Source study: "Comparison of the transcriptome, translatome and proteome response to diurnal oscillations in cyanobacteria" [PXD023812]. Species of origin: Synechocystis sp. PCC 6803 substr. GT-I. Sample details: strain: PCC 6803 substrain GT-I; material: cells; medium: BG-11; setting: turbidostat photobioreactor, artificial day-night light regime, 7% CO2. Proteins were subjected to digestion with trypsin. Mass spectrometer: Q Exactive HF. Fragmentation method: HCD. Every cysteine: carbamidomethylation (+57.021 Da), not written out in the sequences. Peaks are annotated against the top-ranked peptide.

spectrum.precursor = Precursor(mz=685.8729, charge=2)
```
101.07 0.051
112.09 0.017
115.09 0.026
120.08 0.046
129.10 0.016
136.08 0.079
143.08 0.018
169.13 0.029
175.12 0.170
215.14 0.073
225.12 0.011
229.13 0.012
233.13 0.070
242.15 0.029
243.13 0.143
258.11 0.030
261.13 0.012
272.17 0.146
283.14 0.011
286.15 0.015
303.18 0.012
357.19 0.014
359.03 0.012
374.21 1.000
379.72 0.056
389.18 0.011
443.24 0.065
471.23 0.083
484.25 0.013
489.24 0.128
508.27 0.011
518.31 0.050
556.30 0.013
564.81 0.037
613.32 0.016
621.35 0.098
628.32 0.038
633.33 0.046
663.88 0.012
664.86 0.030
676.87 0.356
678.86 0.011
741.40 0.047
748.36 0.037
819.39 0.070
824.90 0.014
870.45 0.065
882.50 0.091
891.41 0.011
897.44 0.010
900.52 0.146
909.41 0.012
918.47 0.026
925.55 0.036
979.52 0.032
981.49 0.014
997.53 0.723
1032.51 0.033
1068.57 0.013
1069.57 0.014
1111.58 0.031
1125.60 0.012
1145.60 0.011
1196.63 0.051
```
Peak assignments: 101.07 immonium Q | 112.09 immonium R-NH3 | 175.12 y1 | 215.14 a2 | 225.12 b2-H2O | 229.13 y2-NH3 | 242.15 internal IQ | 243.13 b2 | 258.11 internal QE | 286.15 y3-NH3 | 303.18 y3 | 357.19 y4-NH3 | 374.21 y4 | 379.72 y7 2+ | 489.24 y5 | 508.27 y9 2+ | 556.30 y10-NH3 2+ | 564.81 y10 2+ | 613.32 b5 | 621.35 y11 2+ | 628.32 y6-NH3 | 676.87 precursor-H2O 2+ | 741.40 y7-NH3 | 870.45 y8-NH3 | 882.50 b7 | 979.52 b8-H2O | 997.53 b8 | 1068.57 b9 | 1069.57 b9 13C | 1111.58 y10-NH3 | 1125.60 b10 | 1196.63 b11
Peptide call: ELIQEIRN(deam)AGAR - very high
Precursor error: -0.1 ppm; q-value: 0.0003; Organism: Synechocystis sp.